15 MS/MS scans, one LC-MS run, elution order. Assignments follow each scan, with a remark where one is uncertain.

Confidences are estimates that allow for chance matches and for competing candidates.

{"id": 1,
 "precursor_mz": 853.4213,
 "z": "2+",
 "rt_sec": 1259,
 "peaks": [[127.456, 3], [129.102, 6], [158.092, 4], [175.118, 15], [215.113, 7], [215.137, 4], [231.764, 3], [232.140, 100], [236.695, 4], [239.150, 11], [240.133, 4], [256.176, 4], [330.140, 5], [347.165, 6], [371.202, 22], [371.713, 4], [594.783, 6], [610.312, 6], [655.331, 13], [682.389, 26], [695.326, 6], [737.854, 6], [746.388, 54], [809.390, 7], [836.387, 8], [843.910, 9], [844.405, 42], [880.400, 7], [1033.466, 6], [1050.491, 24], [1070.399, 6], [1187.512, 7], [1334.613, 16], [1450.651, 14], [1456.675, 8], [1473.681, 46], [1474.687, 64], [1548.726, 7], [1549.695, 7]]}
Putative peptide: VRDFHGLSNNAFDGR as its M+1 isotope
ID confidence: high, 99%
Bond coverage: 6 of 14
Assigned peaks:
232.14,y_2
1474.69,b_13 isotope
1473.68,b_13
844.41,p-H2O(2+) isotope
1050.49,y_10
371.20,b_3
1334.61,y_12
175.12,y_1
655.33,b_5
239.15,b_2-NH3
843.91,p-H2O(2+)
215.11,y_2-NH3
347.17,y_3
695.33,b_6-NH3
1033.47,y_10-NH3
330.14,y_3-NH3
256.18,b_2
158.09,y_1-NH3

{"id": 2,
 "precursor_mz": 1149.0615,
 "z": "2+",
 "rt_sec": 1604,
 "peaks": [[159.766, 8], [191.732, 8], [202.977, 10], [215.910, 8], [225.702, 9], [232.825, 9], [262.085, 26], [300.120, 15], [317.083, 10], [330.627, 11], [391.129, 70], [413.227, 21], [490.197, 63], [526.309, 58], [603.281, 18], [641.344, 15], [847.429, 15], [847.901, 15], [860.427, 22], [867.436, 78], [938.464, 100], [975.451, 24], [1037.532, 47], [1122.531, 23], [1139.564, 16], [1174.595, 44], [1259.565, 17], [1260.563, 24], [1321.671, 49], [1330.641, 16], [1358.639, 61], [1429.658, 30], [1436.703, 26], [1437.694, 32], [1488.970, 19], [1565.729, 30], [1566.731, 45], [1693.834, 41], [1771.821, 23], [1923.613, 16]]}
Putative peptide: TC(+57.02)EVIKEDFHVAPEDIHTR as its M+1 isotope
ID confidence: high, 99%
Bond coverage: 14 of 18
Assigned peaks:
938.46,y_8
867.44,y_7
391.13,b_3
490.20,b_4
1358.64,b_11
526.31,y_4
1321.67,y_11
1037.53,y_9
1566.73,y_13 isotope
1174.60,y_10
1693.83,y_14
1437.69,y_12 isotope
1565.73,y_13
1429.66,b_12
262.09,b_2
1436.70,y_12
975.45,b_8
1260.56,b_10 isotope
1122.53,b_9
860.43,b_7
413.23,y_3
603.28,b_5
1259.57,b_10
1139.56,p-H2O(2+)
1330.64,a_11
847.43,y_14(2+)
641.34,y_5

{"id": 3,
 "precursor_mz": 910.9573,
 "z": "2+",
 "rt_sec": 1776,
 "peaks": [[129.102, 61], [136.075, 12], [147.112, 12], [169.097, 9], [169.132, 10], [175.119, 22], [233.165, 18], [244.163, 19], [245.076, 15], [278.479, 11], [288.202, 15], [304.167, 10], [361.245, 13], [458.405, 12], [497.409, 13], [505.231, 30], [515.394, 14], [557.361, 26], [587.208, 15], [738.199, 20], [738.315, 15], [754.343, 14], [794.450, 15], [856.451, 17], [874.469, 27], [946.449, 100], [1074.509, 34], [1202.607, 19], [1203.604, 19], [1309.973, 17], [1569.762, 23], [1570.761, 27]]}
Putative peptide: FLEDLKQPSESEELR as its M+1 isotope
ID confidence: fairly high, 90%
Bond coverage: 6 of 14
Assigned peaks:
946.45,y_8
1074.51,y_9
505.23,b_4
874.47,b_7
175.12,y_1
1203.60,y_10 isotope
1202.61,y_10
233.17,a_2
856.45,b_7-H2O
245.08,internal-ED
288.20,y_2

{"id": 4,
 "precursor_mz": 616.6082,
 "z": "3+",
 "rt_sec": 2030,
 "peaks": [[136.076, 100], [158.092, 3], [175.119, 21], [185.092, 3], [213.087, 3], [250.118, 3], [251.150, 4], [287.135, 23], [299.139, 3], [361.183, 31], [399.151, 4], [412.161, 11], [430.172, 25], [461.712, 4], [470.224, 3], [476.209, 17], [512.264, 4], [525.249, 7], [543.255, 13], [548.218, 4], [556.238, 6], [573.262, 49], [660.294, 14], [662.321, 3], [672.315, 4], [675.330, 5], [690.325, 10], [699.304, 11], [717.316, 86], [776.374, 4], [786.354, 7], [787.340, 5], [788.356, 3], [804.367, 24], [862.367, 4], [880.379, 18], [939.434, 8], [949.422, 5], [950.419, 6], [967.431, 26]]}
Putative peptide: EYHLFNYYGSPDADR as its M+1 isotope
ID confidence: high, 99%
Bond coverage: 11 of 14
Assigned peaks:
136.08,immonium Y
717.32,y_7
573.26,y_5
361.18,y_3
967.43,b_7
430.17,b_3
804.37,b_6
287.14,y_5(2+)
175.12,y_1
880.38,y_8
476.21,y_4
660.29,y_6
543.26,b_4
699.30,y_7-H2O
412.16,b_3-H2O
690.33,b_5
939.43,a_7
786.35,b_6-H2O
525.25,b_4-H2O
950.42,b_7-H2O isotope
556.24,y_5-NH3
787.34,b_6-NH3
949.42,b_7-H2O
672.32,b_5-H2O
399.15,internal-PDAD
862.37,y_8-H2O
512.26,internal-HLFN
251.15,internal-HL
776.37,a_6
213.09,internal-PD
158.09,y_1-NH3
185.09,internal-SP

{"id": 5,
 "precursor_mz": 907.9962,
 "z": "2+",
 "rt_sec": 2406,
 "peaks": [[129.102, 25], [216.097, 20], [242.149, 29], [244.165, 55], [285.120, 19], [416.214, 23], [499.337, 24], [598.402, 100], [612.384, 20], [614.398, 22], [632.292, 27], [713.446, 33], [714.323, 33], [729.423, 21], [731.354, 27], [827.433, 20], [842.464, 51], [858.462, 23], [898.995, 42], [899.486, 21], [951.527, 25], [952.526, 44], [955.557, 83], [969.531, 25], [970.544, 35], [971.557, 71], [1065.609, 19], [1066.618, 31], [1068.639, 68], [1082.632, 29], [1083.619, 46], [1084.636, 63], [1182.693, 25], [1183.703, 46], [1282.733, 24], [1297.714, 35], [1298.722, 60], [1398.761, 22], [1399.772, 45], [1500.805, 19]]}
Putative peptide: unidentified

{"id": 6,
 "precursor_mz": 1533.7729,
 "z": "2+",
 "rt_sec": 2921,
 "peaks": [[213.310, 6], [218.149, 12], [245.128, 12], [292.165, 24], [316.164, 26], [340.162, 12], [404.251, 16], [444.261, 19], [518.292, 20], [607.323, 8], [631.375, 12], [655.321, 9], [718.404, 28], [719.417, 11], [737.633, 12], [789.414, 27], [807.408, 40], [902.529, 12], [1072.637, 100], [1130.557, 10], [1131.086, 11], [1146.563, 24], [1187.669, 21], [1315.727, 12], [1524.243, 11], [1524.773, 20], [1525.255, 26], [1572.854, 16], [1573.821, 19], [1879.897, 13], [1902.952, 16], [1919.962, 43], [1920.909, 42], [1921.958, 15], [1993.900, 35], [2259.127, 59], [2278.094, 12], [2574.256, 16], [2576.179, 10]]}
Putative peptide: EAYKPFAPGANPSYGAEQN(+0.98)GLLASLNSVAK as its M+1 isotope
ID confidence: fairly high, 90%
Bond coverage: 12 of 29
Assigned peaks:
1072.64,y_11
2259.13,y_23
1919.96,y_19
807.41,b_7
1993.90,b_19
718.40,y_7
316.16,internal-PFA
292.17,internal-YK
1146.56,b_11
1187.67,y_12
518.29,y_5
1524.77,p-NH3(2+)
444.26,internal-KPFA
404.25,y_4
2574.26,y_26
1902.95,y_19-NH3
902.53,y_9
1315.73,y_13
631.38,y_6
340.16,internal-PGAN
218.15,y_2
245.13,internal-PF
1524.24,p-H2O(2+)

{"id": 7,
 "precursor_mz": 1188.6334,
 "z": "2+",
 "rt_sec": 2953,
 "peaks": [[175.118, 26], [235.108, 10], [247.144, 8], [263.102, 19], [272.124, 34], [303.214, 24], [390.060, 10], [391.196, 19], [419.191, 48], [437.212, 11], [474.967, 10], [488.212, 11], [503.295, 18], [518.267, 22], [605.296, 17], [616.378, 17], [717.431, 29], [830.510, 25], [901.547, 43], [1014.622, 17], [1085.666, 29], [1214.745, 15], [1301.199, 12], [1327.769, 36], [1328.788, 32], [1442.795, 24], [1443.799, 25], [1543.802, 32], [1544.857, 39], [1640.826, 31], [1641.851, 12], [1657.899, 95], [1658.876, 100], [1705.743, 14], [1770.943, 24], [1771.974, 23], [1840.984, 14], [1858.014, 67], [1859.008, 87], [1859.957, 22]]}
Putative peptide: GVDFVSINTDNQALALTLAEKR as its M+1 isotope
ID confidence: fairly high, 95%
Bond coverage: 16 of 21
Assigned peaks:
1657.90,y_15
1859.01,y_17 isotope
1858.01,y_17
419.19,b_4
901.55,y_8
1327.77,y_12
272.12,b_3
1640.83,b_16-H2O
1085.67,y_10
717.43,y_6
175.12,y_1
1443.80,y_13 isotope
830.51,y_7
303.21,y_2
1442.80,y_13
1770.94,y_16
518.27,b_5
263.10,internal-DF
391.20,a_4
503.30,y_4
1014.62,y_9
605.30,b_6
616.38,y_5
1840.98,y_17-NH3
235.11,internal-DF-CO
247.14,internal-FV

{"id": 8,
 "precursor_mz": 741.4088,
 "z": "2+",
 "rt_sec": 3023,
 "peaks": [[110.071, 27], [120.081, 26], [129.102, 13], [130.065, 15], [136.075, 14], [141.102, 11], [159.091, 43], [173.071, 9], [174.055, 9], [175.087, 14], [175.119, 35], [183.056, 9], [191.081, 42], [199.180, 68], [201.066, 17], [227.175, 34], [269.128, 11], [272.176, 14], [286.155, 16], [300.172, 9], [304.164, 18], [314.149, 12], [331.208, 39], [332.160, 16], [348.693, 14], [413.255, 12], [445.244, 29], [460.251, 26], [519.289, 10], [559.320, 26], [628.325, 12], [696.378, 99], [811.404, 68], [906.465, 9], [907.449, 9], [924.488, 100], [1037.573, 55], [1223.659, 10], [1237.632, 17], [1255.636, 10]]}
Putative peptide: LLW(+31.99)ILDHVEGVR
ID confidence: fairly high, 90%
Mass error: -0.5 ppm | Bond coverage: 9 of 11
Assigned peaks:
924.49,y_8
696.38,y_6
199.18,a_2
811.40,y_7
1037.57,y_9
159.09,immonium W
331.21,y_3
175.12,y_1
227.18,b_2
445.24,b_3
110.07,immonium H
460.25,y_4
559.32,y_5
304.16,internal-LW(+31.99)-CO
1237.63,y_10-H2O
332.16,internal-LW(+31.99)
348.69,y_6(2+)
628.33,y_10(2+)
1255.64,y_10
519.29,y_9(2+)

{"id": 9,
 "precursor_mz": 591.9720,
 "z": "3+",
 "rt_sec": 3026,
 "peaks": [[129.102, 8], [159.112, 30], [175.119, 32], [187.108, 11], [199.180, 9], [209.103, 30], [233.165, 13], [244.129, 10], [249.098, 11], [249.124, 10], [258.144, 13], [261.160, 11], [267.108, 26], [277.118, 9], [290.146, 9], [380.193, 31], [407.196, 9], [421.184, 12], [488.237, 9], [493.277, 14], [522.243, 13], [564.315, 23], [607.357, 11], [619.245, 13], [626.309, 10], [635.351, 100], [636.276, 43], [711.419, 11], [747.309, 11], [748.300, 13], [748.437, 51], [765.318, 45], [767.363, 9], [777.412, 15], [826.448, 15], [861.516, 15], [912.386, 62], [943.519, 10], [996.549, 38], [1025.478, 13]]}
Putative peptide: EHIIAAILFENTMDR as its M+1 isotope
ID confidence: high, 99%
Bond coverage: 12 of 14
Assigned peaks:
635.35,b_6
912.39,y_7
748.44,b_7
765.32,y_6
636.28,y_5
175.12,y_1
380.19,b_3
267.11,b_2
564.32,b_5
861.52,b_8
493.28,b_4
748.30,y_6-NH3
1025.48,y_8
233.17,internal-LF-CO
619.25,y_5-NH3
421.18,y_3
607.36,a_6
747.31,y_6-H2O
261.16,internal-LF
249.10,b_2-H2O
249.12,internal-FE-CO
277.12,internal-FE
290.15,y_2

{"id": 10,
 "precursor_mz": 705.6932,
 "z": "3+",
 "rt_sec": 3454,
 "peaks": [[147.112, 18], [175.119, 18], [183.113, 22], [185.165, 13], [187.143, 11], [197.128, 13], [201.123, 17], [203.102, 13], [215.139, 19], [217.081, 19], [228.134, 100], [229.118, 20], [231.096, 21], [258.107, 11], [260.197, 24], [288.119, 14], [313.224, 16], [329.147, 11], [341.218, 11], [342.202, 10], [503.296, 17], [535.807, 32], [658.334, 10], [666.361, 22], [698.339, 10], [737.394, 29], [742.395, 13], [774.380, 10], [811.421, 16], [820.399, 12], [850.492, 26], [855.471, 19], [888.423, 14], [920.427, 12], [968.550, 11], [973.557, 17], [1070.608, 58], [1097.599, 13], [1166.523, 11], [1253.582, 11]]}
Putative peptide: none found

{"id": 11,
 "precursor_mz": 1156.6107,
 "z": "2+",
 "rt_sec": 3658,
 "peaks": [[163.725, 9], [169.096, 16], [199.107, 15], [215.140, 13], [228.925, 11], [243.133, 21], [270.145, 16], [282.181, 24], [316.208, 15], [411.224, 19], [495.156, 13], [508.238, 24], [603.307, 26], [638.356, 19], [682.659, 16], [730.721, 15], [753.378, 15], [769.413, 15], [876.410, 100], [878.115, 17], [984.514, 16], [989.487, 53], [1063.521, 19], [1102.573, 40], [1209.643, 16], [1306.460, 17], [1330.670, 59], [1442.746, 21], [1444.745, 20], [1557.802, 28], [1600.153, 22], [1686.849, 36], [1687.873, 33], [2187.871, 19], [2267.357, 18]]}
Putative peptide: IETPALENIDLLLGSEGGDNLK as its M+1 isotope
ID confidence: fairly high, 90%
Bond coverage: 9 of 21
Assigned peaks:
876.41,y_9
1330.67,y_13
989.49,y_10
1102.57,y_11
1686.85,y_16
1557.80,y_15
603.31,y_6
282.18,internal-PAL
243.13,b_2
411.22,internal-PALE
984.51,y_19(2+)
1209.64,b_11
270.15,internal-TPA
169.10,internal-PA
199.11,internal-TP
215.14,a_2

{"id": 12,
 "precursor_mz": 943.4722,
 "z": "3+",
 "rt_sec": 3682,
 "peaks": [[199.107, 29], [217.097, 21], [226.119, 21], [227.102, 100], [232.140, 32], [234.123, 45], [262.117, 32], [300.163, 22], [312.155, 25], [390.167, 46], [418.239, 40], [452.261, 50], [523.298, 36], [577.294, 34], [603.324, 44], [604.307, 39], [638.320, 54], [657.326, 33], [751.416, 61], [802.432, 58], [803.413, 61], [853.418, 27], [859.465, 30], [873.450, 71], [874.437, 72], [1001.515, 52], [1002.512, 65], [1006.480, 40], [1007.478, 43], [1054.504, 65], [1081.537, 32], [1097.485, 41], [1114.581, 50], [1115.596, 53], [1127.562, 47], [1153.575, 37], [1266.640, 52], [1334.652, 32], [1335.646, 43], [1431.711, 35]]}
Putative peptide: AGIKPEDVDEVLMGC(+57.02)VLQAAQ(+0.98)GQSVGR
ID confidence: very low, 30%
Other contenders: AGIKPEDVDEVLMGC(+57.02)VLQAAQGQ(+0.98)SVGR (very low, 30%); AGIKPEDVDEVLMGC(+57.02)VLQ(+0.98)AAQGQSVGR (very low, 15%); AGIKPEDVDEVLMGC(+57.02)VLQAAQGQSVGR as its M+1 isotope (very low, 10%); anything else (very low, 15%)
Assigned peaks for the leading candidate:
874.44,y_9
1054.50,b_10
1002.51,y_10
803.41,y_8
1115.60,y_11
1266.64,b_12
603.32,y_6
418.24,y_4
1153.58,b_11
1431.71,y_14
577.29,b_11(2+)
232.14,y_2

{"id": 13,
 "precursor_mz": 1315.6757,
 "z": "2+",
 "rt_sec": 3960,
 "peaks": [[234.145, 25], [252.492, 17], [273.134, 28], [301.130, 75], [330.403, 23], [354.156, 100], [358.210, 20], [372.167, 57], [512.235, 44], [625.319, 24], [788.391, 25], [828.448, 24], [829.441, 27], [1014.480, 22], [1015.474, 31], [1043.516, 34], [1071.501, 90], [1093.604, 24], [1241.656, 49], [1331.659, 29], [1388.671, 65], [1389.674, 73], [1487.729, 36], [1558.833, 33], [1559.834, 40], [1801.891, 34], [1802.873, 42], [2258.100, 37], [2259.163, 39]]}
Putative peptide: HYAPFLVNTVVGFIGPEYLYDSK as its M+1 isotope
ID confidence: high, 99%
Bond coverage: 13 of 22
Assigned peaks:
354.16,b_3-H2O
1071.50,y_9
301.13,b_2
1389.67,y_12 isotope
1388.67,y_12
372.17,b_3
1241.66,b_11
512.24,y_4
1559.83,b_14 isotope
1487.73,y_13
1801.89,y_16
1043.52,b_9
1558.83,b_14
1331.66,y_11
273.13,a_2
234.15,y_2
788.39,y_6
625.32,y_5
828.45,b_7
1014.48,y_8
358.21,internal-PFL

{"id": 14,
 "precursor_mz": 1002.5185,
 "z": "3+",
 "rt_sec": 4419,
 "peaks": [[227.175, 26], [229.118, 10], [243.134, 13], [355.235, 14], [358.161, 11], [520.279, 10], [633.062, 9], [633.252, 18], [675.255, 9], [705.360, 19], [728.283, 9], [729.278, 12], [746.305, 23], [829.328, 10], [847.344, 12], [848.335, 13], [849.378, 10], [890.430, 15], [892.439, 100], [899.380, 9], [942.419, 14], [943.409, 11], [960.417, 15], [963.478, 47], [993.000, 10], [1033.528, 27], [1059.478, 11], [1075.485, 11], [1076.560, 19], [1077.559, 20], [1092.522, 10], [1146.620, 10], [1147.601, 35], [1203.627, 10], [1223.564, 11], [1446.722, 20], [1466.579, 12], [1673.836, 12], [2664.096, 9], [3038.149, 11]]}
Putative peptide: IIQIEEERFDATIDQGLSQLNAMLEK as its M+1 isotope
ID confidence: fairly high, 90%
Bond coverage: 9 of 25
Assigned peaks:
892.44,b_15-H2O(2+)
1033.53,y_9
227.18,b_2
1446.72,y_13
705.36,y_6
355.24,b_3
1673.84,b_14
520.28,y_4
1203.63,y_11
1146.62,y_10

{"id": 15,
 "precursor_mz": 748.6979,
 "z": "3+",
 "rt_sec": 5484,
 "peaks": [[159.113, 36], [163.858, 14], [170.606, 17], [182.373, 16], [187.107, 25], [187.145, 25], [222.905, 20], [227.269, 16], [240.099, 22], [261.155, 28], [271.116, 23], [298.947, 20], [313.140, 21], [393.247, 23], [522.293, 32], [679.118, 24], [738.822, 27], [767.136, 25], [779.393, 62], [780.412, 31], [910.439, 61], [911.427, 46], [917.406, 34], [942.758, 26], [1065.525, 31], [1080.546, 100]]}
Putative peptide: SVVNC(+57.02)VEEFVGIMEQEFVK as its M+1 isotope
ID confidence: fairly high, 90%
Bond coverage: 7 of 18
Assigned peaks:
1080.55,y_9
779.39,y_6
910.44,y_7
159.11,a_2
917.41,b_8
522.29,y_4
187.11,b_2
393.25,y_3

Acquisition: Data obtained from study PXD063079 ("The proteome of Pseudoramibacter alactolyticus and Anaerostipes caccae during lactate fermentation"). Organisms in this study: Anaerostipes caccae and Pseudoramibacter alactolyticus. Sample conditions: material: cells; time: mid-exponential phase. The proteins underwent trypsin digestion. Precursors were fragmented using HCD; instrument: Q Exactive.